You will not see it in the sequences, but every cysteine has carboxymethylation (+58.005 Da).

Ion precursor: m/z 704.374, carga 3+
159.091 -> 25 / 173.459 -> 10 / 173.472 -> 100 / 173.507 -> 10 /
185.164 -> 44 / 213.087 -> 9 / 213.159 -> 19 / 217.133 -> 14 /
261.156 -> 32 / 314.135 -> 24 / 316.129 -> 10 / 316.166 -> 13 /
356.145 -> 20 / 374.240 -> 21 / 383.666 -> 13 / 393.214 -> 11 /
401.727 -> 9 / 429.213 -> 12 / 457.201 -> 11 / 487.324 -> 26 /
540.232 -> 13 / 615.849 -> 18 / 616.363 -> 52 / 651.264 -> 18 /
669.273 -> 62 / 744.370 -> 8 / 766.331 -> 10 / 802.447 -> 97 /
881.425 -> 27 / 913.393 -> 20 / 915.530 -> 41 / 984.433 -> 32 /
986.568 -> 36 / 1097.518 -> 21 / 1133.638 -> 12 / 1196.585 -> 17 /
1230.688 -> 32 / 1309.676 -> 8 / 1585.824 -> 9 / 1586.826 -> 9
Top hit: VLPDTPEEPFALWEILNK [secure, 99%]
Cleavages seen: 11 of 17 | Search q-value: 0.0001
Peak identities:
m/z 261.156: y2
m/z 374.240: y3
m/z 487.324: y4
m/z 616.363: y5
m/z 802.447: y6
m/z 401.727: y6++
m/z 915.530: y7
m/z 986.568: y8
m/z 1133.638: y9
m/z 1230.688: y10
m/z 615.849: y10++
m/z 1585.824: y13
m/z 213.159: b2
m/z 881.425: b8
m/z 1196.585: b11
m/z 1309.676: b12
m/z 393.214: y6-NH3++
m/z 185.164: a2
m/z 213.087: int PD
m/z 314.135: int PDT
m/z 316.129: int WE
m/z 316.166: int PFA
m/z 356.145: int PEE
m/z 429.213: int LWE
m/z 540.232: int PDTPE
m/z 669.273: int PDTPEE
m/z 744.370: int PFALWE
m/z 159.091: W immonium
m/z 1586.826: y13 isotope

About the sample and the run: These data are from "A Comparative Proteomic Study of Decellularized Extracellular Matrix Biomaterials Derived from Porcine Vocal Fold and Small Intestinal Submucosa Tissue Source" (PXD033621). This one is from Sus scrofa. Sample conditions: material: small intestinal submucosa; treatment: decellularized (commercial). The peptides result from digestion with trypsin. Analysis was carried out on Orbitrap Fusion.